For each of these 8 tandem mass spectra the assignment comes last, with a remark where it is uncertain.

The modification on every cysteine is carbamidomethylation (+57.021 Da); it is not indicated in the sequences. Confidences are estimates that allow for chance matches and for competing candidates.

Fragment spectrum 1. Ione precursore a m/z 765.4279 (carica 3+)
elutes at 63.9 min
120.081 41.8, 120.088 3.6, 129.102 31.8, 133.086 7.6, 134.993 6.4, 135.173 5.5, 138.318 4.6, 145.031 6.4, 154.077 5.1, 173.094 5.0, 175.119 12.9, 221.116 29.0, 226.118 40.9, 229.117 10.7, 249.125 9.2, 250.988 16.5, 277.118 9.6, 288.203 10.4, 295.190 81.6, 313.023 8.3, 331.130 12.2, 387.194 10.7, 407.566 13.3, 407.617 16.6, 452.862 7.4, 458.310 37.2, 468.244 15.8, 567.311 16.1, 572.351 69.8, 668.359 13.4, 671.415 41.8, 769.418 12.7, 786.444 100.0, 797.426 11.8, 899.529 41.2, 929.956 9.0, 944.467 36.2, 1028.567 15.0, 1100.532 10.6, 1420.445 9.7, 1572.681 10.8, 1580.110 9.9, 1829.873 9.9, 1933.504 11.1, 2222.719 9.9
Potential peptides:
* [+42.0106]-PRGVPQIEVTFEIDVNGILR	probable
Organism: Homo sapiens
Peak labels:
m/z 175.119: y1
m/z 288.203: y2
m/z 458.310: y4
m/z 572.351: y5
m/z 671.415: y6
m/z 786.444: y7
m/z 899.529: y8
m/z 1028.567: y9
m/z 769.418: y7-NH3
m/z 226.118: int. PQ
m/z 229.117: int. EV
m/z 249.125: int. TF
m/z 277.118: int. FE
m/z 468.244: int. PQIE
m/z 567.311: int. PQIEV
m/z 668.359: int. PQIEVT
m/z 120.081: F immonium

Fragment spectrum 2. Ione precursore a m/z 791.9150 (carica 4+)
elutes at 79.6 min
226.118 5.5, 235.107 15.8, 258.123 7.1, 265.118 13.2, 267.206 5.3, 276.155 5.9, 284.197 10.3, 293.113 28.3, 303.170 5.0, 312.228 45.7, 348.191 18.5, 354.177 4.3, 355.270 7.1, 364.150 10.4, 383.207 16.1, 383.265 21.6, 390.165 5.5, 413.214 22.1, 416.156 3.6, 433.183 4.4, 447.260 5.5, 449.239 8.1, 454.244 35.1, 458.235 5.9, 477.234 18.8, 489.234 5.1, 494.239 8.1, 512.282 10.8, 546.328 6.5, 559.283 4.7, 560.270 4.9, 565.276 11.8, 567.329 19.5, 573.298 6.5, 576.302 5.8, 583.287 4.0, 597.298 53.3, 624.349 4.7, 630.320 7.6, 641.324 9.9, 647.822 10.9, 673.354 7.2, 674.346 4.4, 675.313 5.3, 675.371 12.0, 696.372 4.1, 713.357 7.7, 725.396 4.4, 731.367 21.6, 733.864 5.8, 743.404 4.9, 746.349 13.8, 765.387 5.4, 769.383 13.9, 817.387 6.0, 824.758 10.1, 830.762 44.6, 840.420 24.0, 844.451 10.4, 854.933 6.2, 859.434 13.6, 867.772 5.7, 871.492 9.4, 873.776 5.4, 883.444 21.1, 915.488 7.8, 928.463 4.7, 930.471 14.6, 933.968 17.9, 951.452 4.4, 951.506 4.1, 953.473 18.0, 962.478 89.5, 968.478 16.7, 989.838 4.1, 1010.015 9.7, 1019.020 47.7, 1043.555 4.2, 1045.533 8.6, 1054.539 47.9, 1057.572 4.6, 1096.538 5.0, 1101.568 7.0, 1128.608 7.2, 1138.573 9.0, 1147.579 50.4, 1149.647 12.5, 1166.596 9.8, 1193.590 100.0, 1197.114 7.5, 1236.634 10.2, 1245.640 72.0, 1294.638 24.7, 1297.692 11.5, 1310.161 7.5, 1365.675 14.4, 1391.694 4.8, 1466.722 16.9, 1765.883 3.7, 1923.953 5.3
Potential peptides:
* VVLAYEPVWAIGTGKTATPQQAQ[+0.9840]EVHEKL	uncertain
* VVLAYEPVWAIGTGKTATPQ[+0.9840]QAQEVHEKL	outside chance
* VVLAYEPVWAIGTGKTATPQQ[+0.9840]AQEVHEKL	outside chance
The fragments leave the site open.
Organism: Homo sapiens
Peak labels, taking the likeliest candidate:
m/z 883.444: y7
m/z 854.933: y15²⁺
m/z 1765.883: y16
m/z 933.968: y17²⁺
m/z 1923.953: y18
m/z 962.478: y18²⁺
m/z 1019.020: y19²⁺
m/z 1054.539: y20²⁺
m/z 1147.579: y21²⁺
m/z 765.387: y21³⁺
m/z 1197.114: y22²⁺
m/z 1245.640: y23²⁺
m/z 830.762: y23³⁺
m/z 1310.161: y24²⁺
m/z 873.776: y24³⁺
m/z 1391.694: y25²⁺
m/z 312.228: b3
m/z 383.265: b4
m/z 546.328: b5
m/z 675.371: b6
m/z 871.492: b8
m/z 1057.572: b9
m/z 1128.608: b10
m/z 597.298: y10-NH3²⁺
m/z 731.367: y13-H2O²⁺
m/z 953.473: y18-H2O²⁺
m/z 1010.015: y19-H2O²⁺
m/z 1045.533: y20-H2O²⁺
m/z 1138.573: y21-H2O²⁺
m/z 1236.634: y23-H2O²⁺
m/z 226.118: int. PQ
m/z 235.107: int. AY
m/z 258.123: int. WA
m/z 265.118: int. YE-CO
m/z 284.197: int. VLA
m/z 293.113: int. YE

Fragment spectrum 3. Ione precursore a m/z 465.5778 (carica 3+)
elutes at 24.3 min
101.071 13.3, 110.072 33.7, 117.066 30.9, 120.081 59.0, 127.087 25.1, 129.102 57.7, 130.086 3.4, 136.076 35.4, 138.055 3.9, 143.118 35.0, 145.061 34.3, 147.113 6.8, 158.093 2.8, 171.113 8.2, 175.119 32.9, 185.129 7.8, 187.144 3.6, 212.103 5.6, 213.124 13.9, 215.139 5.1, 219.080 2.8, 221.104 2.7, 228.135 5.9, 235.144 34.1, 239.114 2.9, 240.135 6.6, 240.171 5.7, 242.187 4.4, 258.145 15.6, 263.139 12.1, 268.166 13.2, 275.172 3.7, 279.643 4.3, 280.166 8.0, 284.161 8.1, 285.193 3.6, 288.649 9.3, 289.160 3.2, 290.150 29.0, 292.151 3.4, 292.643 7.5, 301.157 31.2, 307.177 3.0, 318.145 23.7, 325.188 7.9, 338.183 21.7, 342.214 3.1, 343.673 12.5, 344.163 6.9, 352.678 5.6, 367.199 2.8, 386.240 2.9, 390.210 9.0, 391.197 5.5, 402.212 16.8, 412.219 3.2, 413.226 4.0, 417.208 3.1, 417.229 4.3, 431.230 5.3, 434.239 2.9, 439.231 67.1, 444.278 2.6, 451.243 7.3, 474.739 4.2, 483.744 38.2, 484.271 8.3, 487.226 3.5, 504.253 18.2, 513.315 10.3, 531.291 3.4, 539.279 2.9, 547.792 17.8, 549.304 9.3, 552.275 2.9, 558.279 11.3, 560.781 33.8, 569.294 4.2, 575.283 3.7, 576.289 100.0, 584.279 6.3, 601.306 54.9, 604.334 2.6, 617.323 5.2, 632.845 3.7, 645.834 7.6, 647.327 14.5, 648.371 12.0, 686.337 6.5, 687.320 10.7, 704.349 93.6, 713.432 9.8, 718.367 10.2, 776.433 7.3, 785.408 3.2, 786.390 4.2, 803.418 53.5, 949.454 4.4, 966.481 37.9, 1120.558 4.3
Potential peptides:
* [+43.0058]-SGLKYVQHTYR	secure
Organism: Homo sapiens
Peak labels:
m/z 175.119: y1
m/z 338.183: y2
m/z 439.231: y3
m/z 576.289: y4
m/z 288.649: y4²⁺
m/z 704.349: y5
m/z 352.678: y5²⁺
m/z 803.418: y6
m/z 402.212: y6²⁺
m/z 966.481: y7
m/z 483.744: y7²⁺
m/z 547.792: y8²⁺
m/z 604.334: y9²⁺
m/z 632.845: y10²⁺
m/z 158.093: y1-NH3
m/z 558.279: y4-H2O
m/z 279.643: y4-H2O²⁺
m/z 686.337: y5-H2O
m/z 687.320: y5-NH3
m/z 343.673: y5-H2O²⁺
m/z 344.163: y5-NH3²⁺
m/z 785.408: y6-H2O
m/z 786.390: y6-NH3
m/z 949.454: y7-NH3
m/z 474.739: y7-H2O²⁺
m/z 539.279: y8-NH3²⁺
m/z 412.219: b4-NH3
m/z 575.283: b5-NH3
m/z 143.118: int. GL-CO
m/z 171.113: int. GL
m/z 221.104: int. HT-H2O
m/z 228.135: int. VQ
m/z 235.144: int. YV-CO
m/z 239.114: int. HT
m/z 242.187: int. LK
m/z 263.139: int. YV
m/z 391.197: int. YVQ
m/z 101.071: Q immonium
m/z 110.072: H immonium
m/z 136.076: Y immonium

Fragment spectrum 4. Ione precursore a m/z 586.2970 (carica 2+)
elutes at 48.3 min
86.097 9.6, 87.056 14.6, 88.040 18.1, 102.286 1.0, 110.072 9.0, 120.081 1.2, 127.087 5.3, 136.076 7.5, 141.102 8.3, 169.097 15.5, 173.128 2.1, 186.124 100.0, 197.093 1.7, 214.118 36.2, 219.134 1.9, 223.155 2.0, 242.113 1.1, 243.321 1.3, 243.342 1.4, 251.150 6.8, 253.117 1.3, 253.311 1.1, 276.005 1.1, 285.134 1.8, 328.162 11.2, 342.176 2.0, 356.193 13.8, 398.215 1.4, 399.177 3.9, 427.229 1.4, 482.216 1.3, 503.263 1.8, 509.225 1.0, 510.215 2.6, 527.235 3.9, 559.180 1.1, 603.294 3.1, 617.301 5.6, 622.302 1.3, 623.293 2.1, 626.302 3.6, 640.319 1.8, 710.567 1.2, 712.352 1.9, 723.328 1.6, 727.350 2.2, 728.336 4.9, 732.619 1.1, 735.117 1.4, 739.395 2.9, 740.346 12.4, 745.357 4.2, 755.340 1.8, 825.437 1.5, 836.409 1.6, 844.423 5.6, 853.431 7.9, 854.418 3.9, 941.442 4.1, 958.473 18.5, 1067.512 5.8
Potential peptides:
* NVNVQNFHIS	secure
Organism: Homo sapiens
Peak labels:
m/z 219.134: y2
m/z 356.193: y3
m/z 503.263: y4
m/z 617.301: y5
m/z 745.357: y6
m/z 844.423: y7
m/z 958.473: y8
m/z 214.118: b2
m/z 328.162: b3
m/z 427.229: b4
m/z 88.040: y1-H2O
m/z 727.350: y6-H2O
m/z 728.336: y6-NH3
m/z 941.442: y8-NH3
m/z 197.093: b2-NH3
m/z 87.056: a1
m/z 186.124: a2
m/z 223.155: int. HI-CO
m/z 251.150: int. HI
m/z 285.134: int. FH
m/z 342.176: int. NVQ
m/z 398.215: int. FHI
m/z 399.177: int. NFH
m/z 527.235: int. QNFH
m/z 86.097: L/I immonium
m/z 110.072: H immonium
m/z 120.081: F immonium

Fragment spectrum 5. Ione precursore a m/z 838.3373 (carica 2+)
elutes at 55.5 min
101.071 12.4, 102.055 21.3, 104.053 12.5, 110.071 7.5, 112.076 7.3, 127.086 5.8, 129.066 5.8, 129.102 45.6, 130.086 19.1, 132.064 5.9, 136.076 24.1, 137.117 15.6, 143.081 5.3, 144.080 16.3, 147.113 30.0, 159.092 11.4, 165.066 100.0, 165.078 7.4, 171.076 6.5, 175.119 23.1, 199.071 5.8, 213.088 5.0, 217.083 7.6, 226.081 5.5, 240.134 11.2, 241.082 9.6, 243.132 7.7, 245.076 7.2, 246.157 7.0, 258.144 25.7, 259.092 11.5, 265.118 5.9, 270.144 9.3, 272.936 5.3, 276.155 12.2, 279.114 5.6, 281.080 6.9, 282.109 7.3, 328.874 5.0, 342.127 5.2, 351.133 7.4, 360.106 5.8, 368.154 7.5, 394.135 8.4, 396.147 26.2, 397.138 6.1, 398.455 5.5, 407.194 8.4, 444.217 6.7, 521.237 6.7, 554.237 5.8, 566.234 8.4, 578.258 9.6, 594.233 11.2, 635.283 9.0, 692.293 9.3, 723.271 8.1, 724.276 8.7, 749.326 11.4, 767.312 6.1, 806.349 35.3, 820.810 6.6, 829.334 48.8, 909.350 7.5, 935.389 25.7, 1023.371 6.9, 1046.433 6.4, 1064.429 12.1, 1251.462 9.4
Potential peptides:
* [+42.0106]-PGDNWEEGGGGGGGMEK	secure
Organism: Homo sapiens
Peak labels:
m/z 147.113: y1
m/z 276.155: y2
m/z 407.194: y3
m/z 521.237: y5
m/z 578.258: y6
m/z 635.283: y7
m/z 692.293: y8
m/z 749.326: y9
m/z 806.349: y10
m/z 935.389: y11
m/z 1064.429: y12
m/z 129.102: y1-H2O
m/z 130.086: y1-NH3
m/z 258.144: y2-H2O
m/z 1046.433: y12-H2O
m/z 594.233: b5-H2O
m/z 723.271: b6-H2O
m/z 909.350: b8-H2O
m/z 1023.371: b10-H2O
m/z 1251.462: b14-H2O
m/z 112.076: a1
m/z 829.334: precursor-H2O²⁺
m/z 102.055: E immonium
m/z 104.053: M immonium
m/z 159.092: W immonium

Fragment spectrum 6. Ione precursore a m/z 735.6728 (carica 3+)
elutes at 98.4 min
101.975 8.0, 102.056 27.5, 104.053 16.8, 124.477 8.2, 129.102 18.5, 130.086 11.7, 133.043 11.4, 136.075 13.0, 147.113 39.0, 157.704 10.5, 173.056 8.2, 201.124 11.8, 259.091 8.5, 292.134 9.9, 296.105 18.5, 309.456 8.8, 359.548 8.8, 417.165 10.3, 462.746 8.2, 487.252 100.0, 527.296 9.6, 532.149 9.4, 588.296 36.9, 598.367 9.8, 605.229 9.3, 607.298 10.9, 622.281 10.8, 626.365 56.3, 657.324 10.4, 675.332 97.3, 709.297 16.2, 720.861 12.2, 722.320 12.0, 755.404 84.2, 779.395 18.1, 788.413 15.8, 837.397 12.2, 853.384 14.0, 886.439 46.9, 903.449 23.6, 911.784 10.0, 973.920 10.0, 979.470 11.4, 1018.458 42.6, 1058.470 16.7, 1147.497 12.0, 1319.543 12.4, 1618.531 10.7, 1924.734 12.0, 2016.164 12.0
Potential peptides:
* LREAGVEMGDEDDLSTPNEK	secure
Organism: Homo sapiens
Peak labels:
m/z 147.113: y1
m/z 487.252: y4
m/z 588.296: y5
m/z 675.332: y6
m/z 788.413: y7
m/z 903.449: y8
m/z 1018.458: y9
m/z 1147.497: y10
m/z 1319.543: y12
m/z 527.296: b5
m/z 626.365: b6
m/z 755.404: b7
m/z 886.439: b8
m/z 709.297: b13²⁺
m/z 129.102: y1-H2O
m/z 130.086: y1-NH3
m/z 657.324: y6-H2O
m/z 598.367: a6
m/z 173.056: int. GD
m/z 201.124: int. LS
m/z 102.056: E immonium
m/z 104.053: M immonium

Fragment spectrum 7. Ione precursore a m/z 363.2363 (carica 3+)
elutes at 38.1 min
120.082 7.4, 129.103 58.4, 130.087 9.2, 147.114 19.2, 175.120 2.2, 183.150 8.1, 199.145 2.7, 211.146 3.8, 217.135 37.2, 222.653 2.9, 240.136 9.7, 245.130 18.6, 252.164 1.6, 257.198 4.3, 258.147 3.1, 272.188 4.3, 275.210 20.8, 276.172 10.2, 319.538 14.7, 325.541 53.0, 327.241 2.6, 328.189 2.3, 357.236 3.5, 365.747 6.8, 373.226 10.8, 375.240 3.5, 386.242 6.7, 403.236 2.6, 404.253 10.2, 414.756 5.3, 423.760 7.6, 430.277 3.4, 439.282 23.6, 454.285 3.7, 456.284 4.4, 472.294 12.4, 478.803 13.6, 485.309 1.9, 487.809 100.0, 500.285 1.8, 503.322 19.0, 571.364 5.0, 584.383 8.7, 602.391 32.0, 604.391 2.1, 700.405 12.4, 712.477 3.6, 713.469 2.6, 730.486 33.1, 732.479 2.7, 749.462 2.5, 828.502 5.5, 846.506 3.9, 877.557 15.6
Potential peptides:
* LPFKVVEKK	secure
Organism: Homo sapiens
Peak labels:
m/z 147.114: y1
m/z 275.210: y2
m/z 404.253: y3
m/z 503.322: y4
m/z 252.164: y4²⁺
m/z 602.391: y5
m/z 730.486: y6
m/z 365.747: y6²⁺
m/z 877.557: y7
m/z 439.282: y7²⁺
m/z 487.809: y8²⁺
m/z 325.541: y8³⁺
m/z 211.146: b2
m/z 129.103: y1-H2O
m/z 130.087: y1-NH3
m/z 257.198: y2-H2O
m/z 386.242: y3-H2O
m/z 485.309: y4-H2O
m/z 584.383: y5-H2O
m/z 712.477: y6-H2O
m/z 430.277: y7-H2O²⁺
m/z 478.803: y8-H2O²⁺
m/z 183.150: a2
m/z 357.236: precursor-H2O³⁺
m/z 199.145: int. VV
m/z 217.135: int. PF-CO
m/z 240.136: int. EK-H2O
m/z 245.130: int. PF
m/z 258.147: int. EK
m/z 276.172: int. FK
m/z 327.241: int. KVV
m/z 328.189: int. VVE
m/z 373.226: int. PFK
m/z 375.240: int. FKV
m/z 456.284: int. KVVE
m/z 472.294: int. PFKV
m/z 571.364: int. PFKVV
m/z 700.405: int. PFKVVE
m/z 120.082: F immonium

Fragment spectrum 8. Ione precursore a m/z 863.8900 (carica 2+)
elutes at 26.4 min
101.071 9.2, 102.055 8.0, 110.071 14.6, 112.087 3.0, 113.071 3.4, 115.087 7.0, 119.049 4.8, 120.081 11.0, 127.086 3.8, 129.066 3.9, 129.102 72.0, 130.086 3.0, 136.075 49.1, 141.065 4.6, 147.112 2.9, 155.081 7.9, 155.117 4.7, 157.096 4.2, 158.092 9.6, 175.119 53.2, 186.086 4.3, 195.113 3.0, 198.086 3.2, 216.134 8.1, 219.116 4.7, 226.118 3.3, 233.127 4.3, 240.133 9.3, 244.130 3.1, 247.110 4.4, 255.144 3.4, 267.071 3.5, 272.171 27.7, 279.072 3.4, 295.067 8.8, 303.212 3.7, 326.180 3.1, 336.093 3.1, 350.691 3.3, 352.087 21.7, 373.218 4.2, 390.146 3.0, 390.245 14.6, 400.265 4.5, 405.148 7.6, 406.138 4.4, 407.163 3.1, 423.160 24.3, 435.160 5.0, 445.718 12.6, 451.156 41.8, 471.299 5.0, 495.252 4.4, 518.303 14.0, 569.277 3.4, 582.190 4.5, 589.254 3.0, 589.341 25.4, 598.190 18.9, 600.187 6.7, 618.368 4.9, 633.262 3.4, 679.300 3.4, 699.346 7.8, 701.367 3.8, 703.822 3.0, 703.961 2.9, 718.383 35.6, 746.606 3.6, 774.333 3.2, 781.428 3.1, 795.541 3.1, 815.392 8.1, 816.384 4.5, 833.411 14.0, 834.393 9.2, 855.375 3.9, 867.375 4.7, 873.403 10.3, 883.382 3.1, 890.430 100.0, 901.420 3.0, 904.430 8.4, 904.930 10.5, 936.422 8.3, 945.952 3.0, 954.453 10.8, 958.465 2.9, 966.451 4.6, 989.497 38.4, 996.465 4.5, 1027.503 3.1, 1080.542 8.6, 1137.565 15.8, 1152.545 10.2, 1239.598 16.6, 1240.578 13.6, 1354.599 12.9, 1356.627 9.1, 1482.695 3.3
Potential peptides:
* [+43.0058]-QKDCYVGDEAQSKR	probable
Organism: Homo sapiens
Peak labels:
m/z 175.119: y1
m/z 303.212: y2
m/z 390.245: y3
m/z 518.303: y4
m/z 589.341: y5
m/z 718.383: y6
m/z 833.411: y7
m/z 890.430: y8
m/z 445.718: y8²⁺
m/z 989.497: y9
m/z 495.252: y9²⁺
m/z 158.092: y1-NH3
m/z 373.218: y3-NH3
m/z 815.392: y7-H2O
m/z 816.384: y7-NH3
m/z 873.403: y8-NH3
m/z 272.171: a2
m/z 855.375: precursor-NH3²⁺
m/z 129.102: int. VG-CO
m/z 157.096: int. VG
m/z 216.134: int. SK
m/z 244.130: int. KD
m/z 101.071: Q immonium
m/z 102.055: E immonium
m/z 112.087: R-NH3 immonium
m/z 136.075: Y immonium

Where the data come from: Origin (species): Homo sapiens. Fragmentation = HCD.